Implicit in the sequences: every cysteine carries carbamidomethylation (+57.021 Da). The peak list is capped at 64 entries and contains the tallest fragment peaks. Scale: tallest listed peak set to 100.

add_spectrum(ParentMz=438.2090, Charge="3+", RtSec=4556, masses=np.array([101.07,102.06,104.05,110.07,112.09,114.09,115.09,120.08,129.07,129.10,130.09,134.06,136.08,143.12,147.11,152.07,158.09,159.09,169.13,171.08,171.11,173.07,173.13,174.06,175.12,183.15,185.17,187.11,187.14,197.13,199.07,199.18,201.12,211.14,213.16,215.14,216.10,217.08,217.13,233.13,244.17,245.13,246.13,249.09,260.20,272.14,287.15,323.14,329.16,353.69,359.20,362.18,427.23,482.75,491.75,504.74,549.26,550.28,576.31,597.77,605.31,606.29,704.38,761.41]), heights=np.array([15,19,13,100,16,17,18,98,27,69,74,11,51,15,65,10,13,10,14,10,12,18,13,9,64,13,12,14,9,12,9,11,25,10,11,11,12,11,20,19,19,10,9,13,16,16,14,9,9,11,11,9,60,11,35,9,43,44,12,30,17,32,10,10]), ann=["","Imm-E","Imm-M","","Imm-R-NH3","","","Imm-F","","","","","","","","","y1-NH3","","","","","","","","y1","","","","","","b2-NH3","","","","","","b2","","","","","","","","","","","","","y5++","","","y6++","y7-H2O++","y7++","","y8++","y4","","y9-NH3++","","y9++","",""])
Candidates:
#1 TNDEFRPFMR [0.99]
Mods: none | Monoisotopic mass: 1311.6030 Da | Backbone bonds with an ion: 7 of 9 | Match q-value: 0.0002 | Protein match: Protein RER1 homolog (rer-1, P52879) | Location: 100-109 | Precursor neutral mass: 1311.605 Da | Residues whose order the peaks leave open: P7-M9

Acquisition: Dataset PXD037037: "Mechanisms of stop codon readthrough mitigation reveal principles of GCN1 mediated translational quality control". Species listed for the study: Caenorhabditis elegans and Homo sapiens. The digestion used trypsin. Instrument = Q Exactive HF; fragmentation = HCD.